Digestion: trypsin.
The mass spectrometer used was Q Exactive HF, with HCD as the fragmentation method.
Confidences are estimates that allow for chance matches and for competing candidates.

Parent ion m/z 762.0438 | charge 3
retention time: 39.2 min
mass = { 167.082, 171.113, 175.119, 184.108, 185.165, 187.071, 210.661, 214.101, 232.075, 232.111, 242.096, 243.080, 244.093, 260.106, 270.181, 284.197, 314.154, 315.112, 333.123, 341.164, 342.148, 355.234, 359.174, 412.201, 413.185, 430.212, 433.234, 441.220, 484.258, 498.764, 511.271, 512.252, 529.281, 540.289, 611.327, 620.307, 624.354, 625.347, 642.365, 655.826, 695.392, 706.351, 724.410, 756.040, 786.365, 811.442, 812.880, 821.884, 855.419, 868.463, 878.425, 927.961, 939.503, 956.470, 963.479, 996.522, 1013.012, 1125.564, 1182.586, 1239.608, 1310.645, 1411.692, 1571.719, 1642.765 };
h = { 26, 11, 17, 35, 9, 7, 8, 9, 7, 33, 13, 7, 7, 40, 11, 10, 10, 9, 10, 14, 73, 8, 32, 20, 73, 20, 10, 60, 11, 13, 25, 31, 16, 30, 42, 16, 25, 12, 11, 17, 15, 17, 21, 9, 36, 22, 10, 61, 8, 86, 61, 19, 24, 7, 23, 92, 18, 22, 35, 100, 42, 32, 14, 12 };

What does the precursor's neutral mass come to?
The calculation (m/z − 1.00728) × 3 returns 2283.110 Da.

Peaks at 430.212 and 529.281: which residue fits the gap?
Spacing 99.069 -> valine (V), residue mass 99.068.

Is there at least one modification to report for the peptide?
Yes: carbamidomethylation on C8.

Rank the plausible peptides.
1) QMVAVIAC(+57.02)TAGGEGAGSLAVHER: 0.99

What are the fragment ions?
VA internal 171.113; y1 175.119; GE internal 187.071; AC(+57.02) internal 232.075; a2 232.111; b2-H2O 242.096; b2-NH3 243.080; GGE internal 244.093; b2 260.106; VAV internal 270.181; AVI internal 284.197; AC(+57.02)T-H2O internal 315.112; AC(+57.02)T internal 333.123; b3-H2O 341.164; b3-NH3 342.148; AVIA internal 355.234; b3 359.174; b4-H2O 412.201; b4-NH3 413.185; b4 430.212; y3 441.220; y10^2 498.764; b5-H2O 511.271; b5-NH3 512.252; b5 529.281; y4 540.289; y5 611.327; y13^2 620.307; b6-H2O 624.354; b6 642.365; y14^2 655.826; b7-H2O 695.392; y15^2 706.351; y6 724.410; prec-H2O^3 756.040; y16^2 786.365; y7 811.442; y17-H2O^2 812.880; y17^2 821.884; b8-H2O 855.419; y8 868.463; y18^2 878.425; y19^2 927.961; y9 939.503; b9-H2O 956.470; y20^2 963.479; y10 996.522; y21^2 1013.012; y11 1125.564; y12 1182.586; y13 1239.608; y14 1310.645; y15 1411.692; y16 1571.719; y17 1642.765

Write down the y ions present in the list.
y1, y3, y4, y5, y6, y7, y8, y9, y10, y11, y12, y13, y14, y15, y16, y17, y18, y19, y20 and y21.

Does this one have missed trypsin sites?
No site was missed.

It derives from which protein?
N-acetyltransferase family protein (pat, Q0K5S7), residues 133 to 155.